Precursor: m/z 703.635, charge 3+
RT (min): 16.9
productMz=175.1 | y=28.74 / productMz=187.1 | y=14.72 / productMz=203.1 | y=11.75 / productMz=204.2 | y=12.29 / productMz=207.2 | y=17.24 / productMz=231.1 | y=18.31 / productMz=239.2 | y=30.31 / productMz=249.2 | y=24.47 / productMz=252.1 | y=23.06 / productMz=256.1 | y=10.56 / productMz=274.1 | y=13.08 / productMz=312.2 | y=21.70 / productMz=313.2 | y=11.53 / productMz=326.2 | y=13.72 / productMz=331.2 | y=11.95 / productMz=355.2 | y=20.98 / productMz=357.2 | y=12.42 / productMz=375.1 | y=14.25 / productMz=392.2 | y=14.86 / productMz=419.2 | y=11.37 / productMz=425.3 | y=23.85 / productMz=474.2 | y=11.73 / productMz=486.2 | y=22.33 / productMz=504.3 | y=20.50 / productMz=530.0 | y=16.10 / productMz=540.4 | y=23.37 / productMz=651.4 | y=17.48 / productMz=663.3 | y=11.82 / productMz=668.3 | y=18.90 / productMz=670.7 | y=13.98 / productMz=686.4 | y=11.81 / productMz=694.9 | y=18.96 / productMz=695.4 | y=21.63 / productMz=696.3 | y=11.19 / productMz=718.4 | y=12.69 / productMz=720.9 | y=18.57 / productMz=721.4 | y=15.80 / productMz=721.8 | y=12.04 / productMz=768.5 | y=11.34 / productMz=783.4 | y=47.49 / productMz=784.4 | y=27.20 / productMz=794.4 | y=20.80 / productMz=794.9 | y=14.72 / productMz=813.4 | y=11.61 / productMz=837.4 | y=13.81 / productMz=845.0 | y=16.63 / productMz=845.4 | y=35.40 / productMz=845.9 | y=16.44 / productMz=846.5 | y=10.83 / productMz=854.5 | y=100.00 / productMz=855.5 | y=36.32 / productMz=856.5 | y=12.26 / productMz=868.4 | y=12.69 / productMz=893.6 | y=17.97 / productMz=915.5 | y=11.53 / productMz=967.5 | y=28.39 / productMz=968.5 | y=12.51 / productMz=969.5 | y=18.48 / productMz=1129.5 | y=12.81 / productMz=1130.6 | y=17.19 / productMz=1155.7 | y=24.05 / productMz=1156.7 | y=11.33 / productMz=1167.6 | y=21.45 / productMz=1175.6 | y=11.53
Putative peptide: EGSFTM[Oxidation]DDNELADQDIHR
Est. probability: 0.99
Calculated mass: 2107.8753 Da | Backbone bonds with an ion: 14 of 17 | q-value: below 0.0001 | Species: Nitrosopumilus maritimus | Neutral mass: 2107.883 Da
Peak labels:
productMz=175.1 | y=28.74 | annotation=y1 / productMz=187.1 | y=14.72 | annotation=b2 / productMz=203.1 | y=11.75 | annotation=none / productMz=204.2 | y=12.29 | annotation=none / productMz=207.2 | y=17.24 | annotation=none / productMz=231.1 | y=18.31 | annotation=none / productMz=239.2 | y=30.31 | annotation=none / productMz=249.2 | y=24.47 | annotation=none / productMz=252.1 | y=23.06 | annotation=none / productMz=256.1 | y=10.56 | annotation=b3-H2O / productMz=274.1 | y=13.08 | annotation=b3 / productMz=312.2 | y=21.70 | annotation=y2 / productMz=313.2 | y=11.53 | annotation=none / productMz=326.2 | y=13.72 | annotation=none / productMz=331.2 | y=11.95 | annotation=none / productMz=355.2 | y=20.98 | annotation=none / productMz=357.2 | y=12.42 | annotation=none / productMz=375.1 | y=14.25 | annotation=none / productMz=392.2 | y=14.86 | annotation=y6 2+ / productMz=419.2 | y=11.37 | annotation=none / productMz=425.3 | y=23.85 | annotation=y3 / productMz=474.2 | y=11.73 | annotation=none / productMz=486.2 | y=22.33 | annotation=none / productMz=504.3 | y=20.50 | annotation=none / productMz=530.0 | y=16.10 | annotation=none / productMz=540.4 | y=23.37 | annotation=y4 / productMz=651.4 | y=17.48 | annotation=y5-NH3 or b6-H2O / productMz=663.3 | y=11.82 | annotation=y11 2+ / productMz=668.3 | y=18.90 | annotation=y5 / productMz=670.7 | y=13.98 | annotation=none / productMz=686.4 | y=11.81 | annotation=none / productMz=694.9 | y=18.96 | annotation=none / productMz=695.4 | y=21.63 | annotation=none / productMz=696.3 | y=11.19 | annotation=none / productMz=718.4 | y=12.69 | annotation=none / productMz=720.9 | y=18.57 | annotation=y12 2+ / productMz=721.4 | y=15.80 | annotation=none / productMz=721.8 | y=12.04 | annotation=none / productMz=768.5 | y=11.34 | annotation=none / productMz=783.4 | y=47.49 | annotation=y6 / productMz=784.4 | y=27.20 | annotation=none / productMz=794.4 | y=20.80 | annotation=y13 2+ / productMz=794.9 | y=14.72 | annotation=none / productMz=813.4 | y=11.61 | annotation=none / productMz=837.4 | y=13.81 | annotation=y7-NH3 / productMz=845.0 | y=16.63 | annotation=y14 2+ / productMz=845.4 | y=35.40 | annotation=none / productMz=845.9 | y=16.44 | annotation=none / productMz=846.5 | y=10.83 | annotation=none / productMz=854.5 | y=100.00 | annotation=y7 / productMz=855.5 | y=36.32 | annotation=y7 13C / productMz=856.5 | y=12.26 | annotation=none / productMz=868.4 | y=12.69 | annotation=none / productMz=893.6 | y=17.97 | annotation=none / productMz=915.5 | y=11.53 | annotation=none / productMz=967.5 | y=28.39 | annotation=y8 / productMz=968.5 | y=12.51 | annotation=y8 13C / productMz=969.5 | y=18.48 | annotation=none / productMz=1129.5 | y=12.81 | annotation=none / productMz=1130.6 | y=17.19 | annotation=none / productMz=1155.7 | y=24.05 | annotation=none / productMz=1156.7 | y=11.33 | annotation=none / productMz=1167.6 | y=21.45 | annotation=none / productMz=1175.6 | y=11.53 | annotation=none

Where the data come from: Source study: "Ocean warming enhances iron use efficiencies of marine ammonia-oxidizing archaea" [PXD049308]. Biological source: Nitrosopumilus maritimus SCM1. Sample details: strain: SCM1; material: whole cells; medium: trace metal clean medium with 1 mM ammonia. Cleaved with trypsin. Measured on Orbitrap Fusion. Fragment masses are of low resolution, good to about 0.5 m/z.